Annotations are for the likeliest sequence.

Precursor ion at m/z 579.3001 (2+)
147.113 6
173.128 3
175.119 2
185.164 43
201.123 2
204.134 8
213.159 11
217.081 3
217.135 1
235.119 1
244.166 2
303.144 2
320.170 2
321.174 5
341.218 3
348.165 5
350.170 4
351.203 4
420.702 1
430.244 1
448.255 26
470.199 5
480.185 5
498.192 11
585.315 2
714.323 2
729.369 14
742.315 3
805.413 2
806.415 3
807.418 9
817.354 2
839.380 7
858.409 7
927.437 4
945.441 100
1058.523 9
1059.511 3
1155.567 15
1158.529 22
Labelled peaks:
y9: 945.441
a2: 185.164
y4: 448.255
y7: 729.369
b2: 213.159
y10: 1058.523
y2: 204.134
y8: 858.409
y1: 147.113
y9-H2O: 927.437
y3: 351.203
internal-SE: 217.081
internal-IS-CO: 173.128
internal-IS: 201.123
y5: 585.315
y8-H2O^2: 420.702
y4-H2O: 430.244
internal-HP: 235.119
Top hit: VISEGSHPFGK - very high, 99%
Modified residues: none | Molecular formula: C52H80N14O16 | Protein match: Serine/threonine-protein kinase/endoribonuclease IRE1 (ERN1, O75460) | Species: Homo sapiens | Order not shown by the fragments: G5-S6

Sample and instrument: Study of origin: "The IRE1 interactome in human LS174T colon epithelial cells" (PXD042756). The sample originates from Homo sapiens. Sample details: strain: LS174T; material: colon epithelial cell line. Peptides were generated by digestion with trypsin. The spectra were recorded on Q Exactive. These are deconvoluted peaks, so an ion of higher charge, the precursor included, can appear at its 1+ m/z.